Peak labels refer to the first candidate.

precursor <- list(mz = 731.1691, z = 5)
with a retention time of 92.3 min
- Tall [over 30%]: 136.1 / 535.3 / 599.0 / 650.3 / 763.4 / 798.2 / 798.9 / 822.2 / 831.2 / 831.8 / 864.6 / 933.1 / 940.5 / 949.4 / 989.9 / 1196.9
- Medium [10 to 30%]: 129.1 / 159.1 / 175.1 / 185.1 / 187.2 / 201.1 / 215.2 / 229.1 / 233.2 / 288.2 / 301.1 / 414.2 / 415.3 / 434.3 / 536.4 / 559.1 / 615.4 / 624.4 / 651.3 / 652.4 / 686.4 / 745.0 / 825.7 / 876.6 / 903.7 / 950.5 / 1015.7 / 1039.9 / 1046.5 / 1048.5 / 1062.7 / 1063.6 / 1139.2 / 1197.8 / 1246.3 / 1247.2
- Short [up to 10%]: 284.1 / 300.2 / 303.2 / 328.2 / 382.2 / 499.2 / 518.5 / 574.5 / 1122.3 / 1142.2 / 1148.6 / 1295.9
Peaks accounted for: 175.1 is y1 | 303.2 is y2 | 434.3 is y3 | 535.3 is y4 | 650.3 is y5 | 763.4 is y6 | 382.2 is y6 2+ | 949.4 is y8 | 798.9 is y14 2+ | 301.1 is b2 | 414.2 is b3 | 1148.6 is b9 | 686.4 is b17 3+ | 1139.2 is b19 2+ | 1196.9 is b20 2+ | 1246.3 is b21 2+ | 831.2 is b21 3+ | 1295.9 is b22 2+ | 1039.9 is b27 3+ | 499.2 is a4 | 136.1 is imm(Y) | 536.4 is y4 isotope | 651.3 is y5 isotope | 950.5 is y8 isotope
ID: YHLLLHEIENHLDKATEGYDVVLDAIDTMQR
Match confidence: very high
PTMs: none
Share of listed intensity explained: 45%
Cleavages seen: 15 of 30
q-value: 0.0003
Source protein: Pleckstrin homology domain containing, family G (with RhoGef domain) member 1 (Plekhg1, A0A5F8MPP0)
Location: 329-359
Organism: Mus musculus

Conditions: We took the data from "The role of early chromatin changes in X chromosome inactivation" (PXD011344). Sample organism: Mus musculus. Sample details: strain: TX1072 female embryonic stem cell line or derived clone; material: embryonic stem cell nuclear extract; extract: anti-FLAG immunoprecipitation, on-bead digest. Enzymatic digestion was performed using trypsin. The measurements used Orbitrap Fusion as the mass spectrometer and HCD for fragmentation. Fragment masses are of low resolution, good to about 0.5 m/z.